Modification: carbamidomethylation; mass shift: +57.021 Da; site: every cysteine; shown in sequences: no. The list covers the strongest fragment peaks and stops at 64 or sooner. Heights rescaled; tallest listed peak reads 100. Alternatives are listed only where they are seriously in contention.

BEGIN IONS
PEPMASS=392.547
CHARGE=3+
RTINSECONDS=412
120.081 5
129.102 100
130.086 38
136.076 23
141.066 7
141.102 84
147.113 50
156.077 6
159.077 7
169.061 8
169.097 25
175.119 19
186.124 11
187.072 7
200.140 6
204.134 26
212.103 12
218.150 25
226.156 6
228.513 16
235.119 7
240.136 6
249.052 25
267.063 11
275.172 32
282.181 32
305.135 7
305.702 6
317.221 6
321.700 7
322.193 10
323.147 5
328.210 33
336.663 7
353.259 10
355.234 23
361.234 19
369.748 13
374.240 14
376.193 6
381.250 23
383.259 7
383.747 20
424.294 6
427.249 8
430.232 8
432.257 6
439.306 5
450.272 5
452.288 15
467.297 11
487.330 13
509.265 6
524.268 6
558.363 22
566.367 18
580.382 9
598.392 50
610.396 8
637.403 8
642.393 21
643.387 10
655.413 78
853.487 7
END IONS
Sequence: GQHPNPLREK
ID confidence: 0.90
Calculated monoisotopic mass: 1174.6207 Da
Bonds covered: 4 of 9
Protein match: Platelet-activating factor acetylhydrolase IB subunit alpha1 (PAFAH1B3, Q15102)
Order taken from the database: G1-H3, P4-N5, P6-L7, R8-E9
Interpreted peaks: y1 (147.113) | y3 (432.257) | y5 (642.393) | y5(2+) (321.700) | y7 (853.487) | y7(2+) (427.249) | b3 (323.147) | y1-H2O (129.102) | y1-NH3 (130.086) | b2-NH3 (169.061) | b3-H2O (305.135)

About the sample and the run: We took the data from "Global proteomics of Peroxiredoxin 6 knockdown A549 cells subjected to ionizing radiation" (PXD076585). Taxonomy: Homo sapiens. Sample details: strain: A549; material: cells. The digestion used trypsin. The peptide ions were fragmented by HCD; the mass spectrometer was Orbitrap Exploris 480.